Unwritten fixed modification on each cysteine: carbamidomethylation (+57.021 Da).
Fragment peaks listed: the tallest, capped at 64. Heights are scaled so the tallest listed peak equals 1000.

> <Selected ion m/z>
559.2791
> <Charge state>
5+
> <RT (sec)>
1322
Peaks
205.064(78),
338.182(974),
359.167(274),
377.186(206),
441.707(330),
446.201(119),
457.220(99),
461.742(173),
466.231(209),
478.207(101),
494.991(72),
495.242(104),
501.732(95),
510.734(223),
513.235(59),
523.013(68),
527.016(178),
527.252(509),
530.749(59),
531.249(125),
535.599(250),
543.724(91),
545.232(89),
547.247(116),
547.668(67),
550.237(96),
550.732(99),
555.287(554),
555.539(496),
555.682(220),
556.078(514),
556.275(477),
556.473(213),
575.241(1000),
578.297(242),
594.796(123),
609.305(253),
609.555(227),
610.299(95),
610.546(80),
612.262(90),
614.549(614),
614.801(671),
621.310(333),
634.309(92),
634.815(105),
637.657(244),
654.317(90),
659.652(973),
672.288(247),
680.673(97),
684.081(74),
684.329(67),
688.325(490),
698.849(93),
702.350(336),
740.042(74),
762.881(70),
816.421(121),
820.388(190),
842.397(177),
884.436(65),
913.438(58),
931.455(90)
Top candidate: RSDSELKDEKPKRPEDESGRDYR
Certainty: almost certain, 99%
Alternatives: none found
Modifications: none | Formula: C114H186N38O44 | Monoisotopic mass: 2791.3485 Da | Precursor mass error: +3.8 ppm | Matched intensity: 50% | Protein match: Regulator of nonsense transcripts 3B (UPF3B, Q9BZI7) | Protein's organism: Homo sapiens | Order taken from the database: R1-D3, P11-R13, P14-D16, S18-G19, R20-D21, Y22-R23
What each peak is: 575.241 is b5, 338.182 is y2, 659.652 is y16³⁺, 688.325 is b6, 702.350 is y17³⁺, 621.310 is y15³⁺, 441.707 is y7²⁺, 359.167 is b3, 609.305 is y4, 535.599 is y13³⁺, 637.657 is b16³⁺, 578.297 is y14³⁺, 466.231 is b8²⁺, 377.186 is y6²⁺, 594.796 is b10²⁺, 816.421 is b7, 446.201 is b4, 547.247 is a5, 634.815 is b11-NH3²⁺, 457.220 is b8-H2O²⁺, 680.673 is b17³⁺, 698.849 is precursor⁴⁺, 612.262 is y10²⁺, 931.455 is b8, 740.042 is y18³⁺, 530.749 is b9²⁺, 913.438 is b8-H2O

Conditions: The sample material stems from Homo sapiens. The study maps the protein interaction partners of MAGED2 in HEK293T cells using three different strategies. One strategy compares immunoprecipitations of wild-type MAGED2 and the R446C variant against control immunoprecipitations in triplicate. Sample details: strain: HEK293T; material: cells. Enzyme: trypsin. Fragmentation: HCD.